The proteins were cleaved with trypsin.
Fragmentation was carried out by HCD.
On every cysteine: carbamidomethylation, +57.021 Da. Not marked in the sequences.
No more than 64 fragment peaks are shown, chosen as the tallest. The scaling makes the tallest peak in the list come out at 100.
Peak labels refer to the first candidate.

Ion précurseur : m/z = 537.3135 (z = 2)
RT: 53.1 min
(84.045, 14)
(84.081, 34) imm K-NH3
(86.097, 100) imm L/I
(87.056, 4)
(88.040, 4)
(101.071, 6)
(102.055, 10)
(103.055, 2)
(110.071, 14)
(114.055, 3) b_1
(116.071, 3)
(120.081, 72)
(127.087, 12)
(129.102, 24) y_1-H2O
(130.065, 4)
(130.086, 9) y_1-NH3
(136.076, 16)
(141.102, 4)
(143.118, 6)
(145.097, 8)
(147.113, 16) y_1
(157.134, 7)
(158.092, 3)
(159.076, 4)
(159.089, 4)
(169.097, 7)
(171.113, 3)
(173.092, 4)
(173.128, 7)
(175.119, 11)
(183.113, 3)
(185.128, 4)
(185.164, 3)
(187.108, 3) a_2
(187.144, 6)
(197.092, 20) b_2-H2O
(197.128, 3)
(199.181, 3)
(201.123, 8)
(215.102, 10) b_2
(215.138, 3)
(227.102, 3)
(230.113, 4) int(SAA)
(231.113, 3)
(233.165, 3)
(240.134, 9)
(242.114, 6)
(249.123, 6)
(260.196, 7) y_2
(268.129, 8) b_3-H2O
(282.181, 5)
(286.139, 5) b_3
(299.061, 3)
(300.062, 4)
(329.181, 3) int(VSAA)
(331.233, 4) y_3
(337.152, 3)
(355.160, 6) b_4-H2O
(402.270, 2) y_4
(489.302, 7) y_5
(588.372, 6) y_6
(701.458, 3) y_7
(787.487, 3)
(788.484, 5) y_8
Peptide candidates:
* (+42.01)-ATASLVSAALK | confident
Modified residues: acetylation on the N-terminus
Elemental formula: C47H84N12O16
Calculated mass: 1072.6128 Da
Precursor error: -0.4 ppm
Explained intensity: 48%
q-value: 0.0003
Residues whose order the peaks leave open: none